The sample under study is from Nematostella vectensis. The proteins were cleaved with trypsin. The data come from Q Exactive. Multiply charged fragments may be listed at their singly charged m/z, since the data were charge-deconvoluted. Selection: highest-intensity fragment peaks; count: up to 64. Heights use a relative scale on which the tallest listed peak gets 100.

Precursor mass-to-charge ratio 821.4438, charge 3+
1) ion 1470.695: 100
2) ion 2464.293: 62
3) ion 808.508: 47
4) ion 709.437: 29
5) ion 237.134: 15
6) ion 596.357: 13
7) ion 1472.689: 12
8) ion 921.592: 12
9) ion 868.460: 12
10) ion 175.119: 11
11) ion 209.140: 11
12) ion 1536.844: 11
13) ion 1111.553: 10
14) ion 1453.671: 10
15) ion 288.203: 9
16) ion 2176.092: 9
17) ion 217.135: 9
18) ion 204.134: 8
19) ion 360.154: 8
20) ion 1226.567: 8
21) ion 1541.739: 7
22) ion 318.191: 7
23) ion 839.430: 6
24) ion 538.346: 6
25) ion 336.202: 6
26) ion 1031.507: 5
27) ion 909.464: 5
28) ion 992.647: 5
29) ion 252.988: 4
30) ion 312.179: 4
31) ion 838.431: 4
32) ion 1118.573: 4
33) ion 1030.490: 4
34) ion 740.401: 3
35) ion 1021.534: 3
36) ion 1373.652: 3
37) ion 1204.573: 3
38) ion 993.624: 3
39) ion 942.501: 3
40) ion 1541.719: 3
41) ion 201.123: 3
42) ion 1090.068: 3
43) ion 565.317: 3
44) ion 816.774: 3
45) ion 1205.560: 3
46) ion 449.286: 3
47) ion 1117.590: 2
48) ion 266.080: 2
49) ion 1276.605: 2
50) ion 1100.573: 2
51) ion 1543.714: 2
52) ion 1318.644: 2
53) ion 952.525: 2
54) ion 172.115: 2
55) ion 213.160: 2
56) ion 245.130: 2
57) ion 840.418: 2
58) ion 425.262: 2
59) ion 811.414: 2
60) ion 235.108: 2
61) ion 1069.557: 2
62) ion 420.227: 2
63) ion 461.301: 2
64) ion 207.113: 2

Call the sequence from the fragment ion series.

Charge 3+ and m/z 821.4438 put the neutral mass of the precursor at 2461.310 Da.

y ladder from the C-terminus, baseline water + proton = 19.018:
y1 175.119: +156.101 = R
y2 312.179: +137.060 = H
y3 425.262: +113.083 = L/I
y4 538.346: +113.084 = L/I
y6 740.401: +202.055 = a gap that could be D + S
y7 868.460: +128.059 = Q
y9 1111.553: +243.093 = a gap that could be D + Q, or E + N, or G + W
y10 1226.567: +115.014 = D
y11 1373.652: +147.085 = F
y12 1470.695: +97.043 = P
y13 1541.739: +71.044 = A
From the final y ion to the full peptide (MH+): 920.58 = a stretch of undetermined residues

b ladder (N-terminus first), start = proton (1.007):
b2 237.134: +236.127 = a gap that could be H + V
b3 336.202: +99.068 = V
b4 449.286: +113.084 = L/I
b5 596.357: +147.071 = F
b6 709.437: +113.080 = L/I
b7 808.508: +99.071 = V
b8 921.592: +113.084 = L/I
b9 992.647: +71.055 = A

Combined: [236.127]VLFLVLAPFD[243.093]Q[202.055]LLHR. These steps give only the mass of each gap. Each L may be isoleucine.

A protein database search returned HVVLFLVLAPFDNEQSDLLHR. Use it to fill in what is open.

HV accounts for the 236.127 gap (calc. 236.127).
NE accounts for the 243.093 gap (calc. 243.086).
SD accounts for the 202.055 gap (calc. 202.059).
Peptide mass: 2461.312 Da (calculated).

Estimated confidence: firm, 99%
Peak annotations: {"y1": 175.12, "a2": 209.14, "internal-VL": 213.16, "internal-PF-CO": 217.14, "b2": 237.13, "internal-PF": 245.13, "y2": 312.18, "b3-H2O": 318.19, "b3": 336.20, "internal-PFD": 360.15, "y3": 425.26, "b4": 449.29, "b8++": 461.30, "y4": 538.35, "b5": 596.36, "b6": 709.44, "y6": 740.40, "b7": 808.51, "y7": 868.46, "b8": 921.59, "b9": 992.65, "y9": 1111.55, "y10": 1226.57, "y11": 1373.65, "y12-NH3": 1453.67, "y12": 1470.70, "y13": 1541.74}